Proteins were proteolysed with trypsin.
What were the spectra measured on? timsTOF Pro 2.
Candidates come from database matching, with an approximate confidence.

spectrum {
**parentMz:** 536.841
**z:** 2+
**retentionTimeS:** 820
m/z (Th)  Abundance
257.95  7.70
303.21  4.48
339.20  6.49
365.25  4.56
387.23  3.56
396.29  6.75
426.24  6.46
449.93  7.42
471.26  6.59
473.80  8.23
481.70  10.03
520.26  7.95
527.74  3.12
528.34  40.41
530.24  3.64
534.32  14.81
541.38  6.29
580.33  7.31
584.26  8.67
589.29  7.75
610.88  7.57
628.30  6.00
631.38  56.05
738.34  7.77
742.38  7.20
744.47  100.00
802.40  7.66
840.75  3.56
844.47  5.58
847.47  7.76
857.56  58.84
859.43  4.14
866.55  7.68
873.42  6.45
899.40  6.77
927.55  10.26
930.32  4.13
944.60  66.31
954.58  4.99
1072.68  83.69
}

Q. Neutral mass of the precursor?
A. Taking the proton mass 1.00728 off the m/z and then multiplying by 2 gives 1071.667 Da.

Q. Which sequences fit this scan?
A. KSLLVQTKR, probability 0.99

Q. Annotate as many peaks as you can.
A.
303.21 y2+
631.38 y5+
744.47 y6+
857.56 y7+
944.60 y8+
541.38 b5+
387.23 y3-NH3+
927.55 y8-NH3+
1072.68 parent+

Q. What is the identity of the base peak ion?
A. The ion y6+ gives the peak at m/z 744.47; it corresponds to the last 6 residues (LVQTKR), charge 1+.

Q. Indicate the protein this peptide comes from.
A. Large ribosomal subunit protein uL3 (RPL3, P39023), residues 349 to 357.